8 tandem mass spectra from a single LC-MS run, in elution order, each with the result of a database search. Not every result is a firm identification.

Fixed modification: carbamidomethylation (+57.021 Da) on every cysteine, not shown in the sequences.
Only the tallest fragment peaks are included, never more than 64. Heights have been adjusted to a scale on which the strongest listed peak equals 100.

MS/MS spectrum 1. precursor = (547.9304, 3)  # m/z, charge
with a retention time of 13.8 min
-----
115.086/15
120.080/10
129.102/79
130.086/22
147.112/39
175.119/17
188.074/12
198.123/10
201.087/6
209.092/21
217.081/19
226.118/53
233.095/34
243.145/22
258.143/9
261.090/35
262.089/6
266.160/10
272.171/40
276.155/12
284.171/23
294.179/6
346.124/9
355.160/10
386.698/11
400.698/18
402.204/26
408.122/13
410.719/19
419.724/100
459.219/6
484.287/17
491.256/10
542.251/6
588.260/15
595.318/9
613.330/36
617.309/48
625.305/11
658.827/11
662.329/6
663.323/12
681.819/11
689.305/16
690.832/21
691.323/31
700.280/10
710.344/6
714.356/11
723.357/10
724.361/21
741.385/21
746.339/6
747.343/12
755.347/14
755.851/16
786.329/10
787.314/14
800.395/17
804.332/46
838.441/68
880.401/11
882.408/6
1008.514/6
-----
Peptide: NKTDETDPQESLHK
Conf.: secure, 99%
Not ruled out: none close
Monoisotopic mass: 1640.7642 Da; Precursor error: +3.1 ppm; Matched intensity: 55%; Cleavages seen: 10 of 13; Protein's organism: Nasonia vitripennis
Assigned peaks: y1-18 = 129.102 | y1-17 = 130.086 | y1 = 147.112 | int TD = 217.081 | b2-17 = 226.118 | b2 = 243.145 | y2-18 = 266.160 | y2 = 284.171 | int TDE = 346.124 | int PQE = 355.160 | y7-18(2+) = 410.719 | y7(2+) = 419.724 | b4 = 459.219 | y4 = 484.287 | precursor-17(3+) = 542.251 | b5 = 588.260 | y5-18 = 595.318 | y5 = 613.330 | b6 = 689.305 | y6-17 = 724.361 | y6 = 741.385 | y13-17(2+) = 755.851 | b7-18 = 786.329 | b7-17 = 787.314 | b7 = 804.332 | y7 = 838.441

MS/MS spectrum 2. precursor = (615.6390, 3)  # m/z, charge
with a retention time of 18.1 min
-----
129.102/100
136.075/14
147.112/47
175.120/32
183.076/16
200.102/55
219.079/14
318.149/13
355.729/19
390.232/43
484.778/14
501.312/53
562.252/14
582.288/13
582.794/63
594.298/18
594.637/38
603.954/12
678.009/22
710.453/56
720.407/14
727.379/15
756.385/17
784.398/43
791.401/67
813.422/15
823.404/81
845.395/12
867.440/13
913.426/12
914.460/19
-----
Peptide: AQALRDASTM(+15.99)GYM(+15.99)AAKK
Conf.: probable, 90%
Not ruled out: none close
Monoisotopic mass: 1843.8921 Da; Precursor error: +1.7 ppm; Matched intensity: 52%; Cleavages seen: 6 of 16; Protein's organism: Nasonia vitripennis
Assigned peaks: y1-18 = 129.102 | imm Y = 136.075 | y1 = 147.112 | b2-17 = 183.076 | b2 = 200.102 | y7-64 = 720.407 | y6 = 727.379 | y7 = 784.398 | y15-64(2+) = 791.401 | b8 = 813.422 | y15(2+) = 823.404 | y8-64 = 867.440 | b9 = 914.460

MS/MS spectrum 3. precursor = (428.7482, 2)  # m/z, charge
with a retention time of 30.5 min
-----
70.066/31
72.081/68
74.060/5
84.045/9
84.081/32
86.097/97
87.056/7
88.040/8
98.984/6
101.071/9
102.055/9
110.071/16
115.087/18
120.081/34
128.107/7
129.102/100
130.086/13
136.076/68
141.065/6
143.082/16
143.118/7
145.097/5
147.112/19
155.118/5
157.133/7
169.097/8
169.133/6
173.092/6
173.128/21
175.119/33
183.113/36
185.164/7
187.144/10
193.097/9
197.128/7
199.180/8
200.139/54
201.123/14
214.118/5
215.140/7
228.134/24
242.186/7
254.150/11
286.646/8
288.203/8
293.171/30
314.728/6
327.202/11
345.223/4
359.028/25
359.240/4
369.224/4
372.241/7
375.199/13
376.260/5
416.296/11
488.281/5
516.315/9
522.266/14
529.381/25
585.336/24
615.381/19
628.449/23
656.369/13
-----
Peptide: VTAPELAR
Conf.: secure, 99%
Not ruled out: none close
Monoisotopic mass: 855.4814 Da; Precursor error: +0.5 ppm; Matched intensity: 36%; Cleavages seen: 5 of 7
Assigned peaks: imm P = 70.066 | imm V = 72.081 | imm T = 74.060 | imm E-18 = 84.045 | imm L/I = 86.097 | imm E = 102.055 | a2 = 173.128 | y1 = 175.119 | b2-18 = 183.113 | b2 = 201.123 | b3-18 = 254.150 | y5(2+) = 293.171 | y3 = 359.240 | y4 = 488.281 | y5 = 585.336 | y6 = 656.369

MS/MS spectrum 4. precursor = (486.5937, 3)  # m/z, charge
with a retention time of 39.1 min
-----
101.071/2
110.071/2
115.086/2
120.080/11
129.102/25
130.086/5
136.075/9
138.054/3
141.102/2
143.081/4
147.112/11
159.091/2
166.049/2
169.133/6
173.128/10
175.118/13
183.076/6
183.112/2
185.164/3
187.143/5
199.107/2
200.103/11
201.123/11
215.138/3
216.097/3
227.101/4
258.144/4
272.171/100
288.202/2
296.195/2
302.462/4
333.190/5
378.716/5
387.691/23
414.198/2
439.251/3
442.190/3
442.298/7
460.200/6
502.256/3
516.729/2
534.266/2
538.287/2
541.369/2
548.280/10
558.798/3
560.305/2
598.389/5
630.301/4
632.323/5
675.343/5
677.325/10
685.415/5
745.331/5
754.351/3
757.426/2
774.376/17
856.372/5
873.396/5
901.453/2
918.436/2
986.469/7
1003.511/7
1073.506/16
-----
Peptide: AQAALSQLHYVEK
Conf.: probable, 90%
Not ruled out: none close
Monoisotopic mass: 1456.7674 Da; Precursor error: -5.6 ppm; Matched intensity: 21%; Cleavages seen: 6 of 12
Assigned peaks: imm Q = 101.071 | imm H = 110.071 | y1-18 = 129.102 | y1-17 = 130.086 | imm Y = 136.075 | y1 = 147.112 | b2-17 = 183.076 | b2 = 200.103 | y2-18 = 258.144 | y8(2+) = 502.256 | y4 = 538.287 | y9(2+) = 558.798 | y5 = 675.343 | y8 = 1003.511
Probably mixed in: KVTIVGSPESQWK/3 at m/z 486.94, with y2 = 333.190 | b4 = 442.298 | b5 = 541.369 | y4 = 548.280 | b6 = 598.389 | y5 = 677.325 | y6 = 774.376

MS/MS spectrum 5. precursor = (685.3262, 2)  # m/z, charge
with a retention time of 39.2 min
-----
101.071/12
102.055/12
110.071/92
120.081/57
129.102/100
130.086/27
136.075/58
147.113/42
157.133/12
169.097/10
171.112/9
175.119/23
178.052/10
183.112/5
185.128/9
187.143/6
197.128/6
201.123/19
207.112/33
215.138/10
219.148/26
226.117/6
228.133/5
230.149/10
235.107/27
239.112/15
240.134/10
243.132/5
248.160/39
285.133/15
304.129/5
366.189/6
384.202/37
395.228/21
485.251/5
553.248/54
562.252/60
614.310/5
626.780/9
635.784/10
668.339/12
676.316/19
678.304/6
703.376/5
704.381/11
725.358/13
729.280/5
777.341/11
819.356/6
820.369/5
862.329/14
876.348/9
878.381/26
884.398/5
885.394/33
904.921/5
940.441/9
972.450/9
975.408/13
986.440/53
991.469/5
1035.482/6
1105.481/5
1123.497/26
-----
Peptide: VFHTCGCIFTK
Conf.: secure, 99%
Not ruled out: none close
Monoisotopic mass: 1368.6319 Da; Precursor error: +4.4 ppm; Matched intensity: 66%; Cleavages seen: 10 of 10
Assigned peaks: imm H = 110.071 | imm F = 120.081 | y1-18 = 129.102 | y1-17 = 130.086 | y1 = 147.113 | a2 = 219.148 | y2-18 = 230.149 | int HT = 239.112 | y2 = 248.160 | int FH = 285.133 | b3-18 = 366.189 | b3 = 384.202 | y3 = 395.228 | b4 = 485.251 | y9-18(2+) = 553.248 | y9(2+) = 562.252 | y10-18(2+) = 626.780 | y10(2+) = 635.784 | y5 = 668.339 | precursor-18(2+) = 676.316 | y6 = 725.358 | b7 = 862.329 | y7 = 885.394 | b8 = 975.408 | y8 = 986.440 | y9-18 = 1105.481 | y9 = 1123.497

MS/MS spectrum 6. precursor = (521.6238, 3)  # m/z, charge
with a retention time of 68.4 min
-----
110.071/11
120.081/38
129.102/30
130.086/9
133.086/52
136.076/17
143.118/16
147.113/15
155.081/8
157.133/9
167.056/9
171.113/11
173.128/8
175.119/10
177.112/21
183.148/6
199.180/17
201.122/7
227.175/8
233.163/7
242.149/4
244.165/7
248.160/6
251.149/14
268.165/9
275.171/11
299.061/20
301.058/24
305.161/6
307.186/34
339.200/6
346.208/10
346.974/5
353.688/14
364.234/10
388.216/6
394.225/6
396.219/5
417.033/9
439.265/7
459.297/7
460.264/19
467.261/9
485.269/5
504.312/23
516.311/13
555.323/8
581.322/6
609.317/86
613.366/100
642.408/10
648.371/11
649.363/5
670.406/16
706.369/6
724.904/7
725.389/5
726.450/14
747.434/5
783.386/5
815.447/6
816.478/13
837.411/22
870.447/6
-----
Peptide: IHLMNPMIPGLAGAK
Conf.: secure, 99%
Not ruled out: none close
Monoisotopic mass: 1561.8473 Da; Precursor error: +1.5 ppm; Matched intensity: 53%; Cleavages seen: 12 of 14
Assigned peaks: imm H = 110.071 | y1-18 = 129.102 | y1-17 = 130.086 | int GL-28 = 143.118 | y1 = 147.113 | int PG = 155.081 | int GL = 171.113 | y2-17 = 201.122 | int GLA = 242.149 | b2 = 251.149 | int IPG = 268.165 | y3 = 275.171 | b5(2+) = 305.161 | y7(2+) = 307.186 | int PGLA = 339.200 | y4 = 346.208 | b6(2+) = 353.688 | b3 = 364.234 | y5 = 459.297 | int PGLAGA = 467.261 | y6 = 516.311 | a5 = 581.322 | b5 = 609.317 | y7 = 613.366 | b6 = 706.369 | y14(2+) = 725.389 | y8 = 726.450 | b7 = 837.411

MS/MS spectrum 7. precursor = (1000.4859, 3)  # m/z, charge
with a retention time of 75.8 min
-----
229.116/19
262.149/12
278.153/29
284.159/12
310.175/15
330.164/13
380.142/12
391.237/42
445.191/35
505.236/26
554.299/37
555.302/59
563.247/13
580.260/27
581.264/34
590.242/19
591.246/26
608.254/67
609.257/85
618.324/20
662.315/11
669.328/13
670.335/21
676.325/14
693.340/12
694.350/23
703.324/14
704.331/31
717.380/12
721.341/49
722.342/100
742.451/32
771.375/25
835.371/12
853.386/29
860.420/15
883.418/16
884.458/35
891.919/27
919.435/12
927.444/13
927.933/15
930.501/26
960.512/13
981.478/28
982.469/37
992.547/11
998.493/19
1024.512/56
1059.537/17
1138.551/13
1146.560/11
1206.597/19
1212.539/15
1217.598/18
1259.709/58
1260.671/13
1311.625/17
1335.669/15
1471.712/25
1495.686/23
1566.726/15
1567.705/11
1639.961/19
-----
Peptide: AINPENGFFGVAPGTSNSTNPNAM(+15.99)ATIYK
Conf.: uncertain, 60%
Not ruled out: none close
Assigned peaks: y2 = 310.175 | y17-17(2+) = 883.418 | y17(2+) = 891.919 | y8 = 927.444 | y9-64 = 960.512 | y9 = 1024.512 | y10 = 1138.551 | b11 = 1146.560 | b12 = 1217.598

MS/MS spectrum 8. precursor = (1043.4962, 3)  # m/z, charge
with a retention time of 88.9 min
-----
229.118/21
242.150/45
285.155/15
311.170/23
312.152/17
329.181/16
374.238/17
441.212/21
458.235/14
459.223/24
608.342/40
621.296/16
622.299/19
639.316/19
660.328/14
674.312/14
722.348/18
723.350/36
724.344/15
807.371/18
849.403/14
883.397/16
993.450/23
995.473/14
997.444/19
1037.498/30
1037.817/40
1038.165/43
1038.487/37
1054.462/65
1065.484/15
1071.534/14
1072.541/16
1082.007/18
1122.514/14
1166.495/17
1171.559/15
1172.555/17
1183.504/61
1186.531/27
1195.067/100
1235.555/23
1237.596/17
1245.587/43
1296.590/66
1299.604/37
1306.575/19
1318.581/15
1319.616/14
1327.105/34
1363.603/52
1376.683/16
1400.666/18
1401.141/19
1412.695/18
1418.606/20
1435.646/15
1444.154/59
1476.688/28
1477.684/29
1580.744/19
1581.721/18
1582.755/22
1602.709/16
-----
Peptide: EVFSGFTVQSVQETILGANQWM(+15.99)EDLQR
Conf.: probable, 90%
Not ruled out: none close
Monoisotopic mass: 3127.4921 Da; Precursor error: -8.1 ppm; Matched intensity: 25%; Cleavages seen: 9 of 26
Assigned peaks: b2 = 229.118 | y5 = 660.328 | y6 = 807.371 | b8-18 = 849.403 | y7 = 993.450 | b9 = 995.473 | precursor-18(3+) = 1037.498 | precursor-17(3+) = 1037.817 | b10-17 = 1065.484 | y20-17(2+) = 1172.555 | y9 = 1235.555 | y11-64 = 1299.604 | y10 = 1306.575 | y11 = 1363.603 | y12-64 = 1412.695 | y12 = 1476.688 | y12 isotope = 1477.684

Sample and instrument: Taxonomy: Nasonia vitripennis. Digestion: trypsin. The mass spectrometer was Q Exactive HF.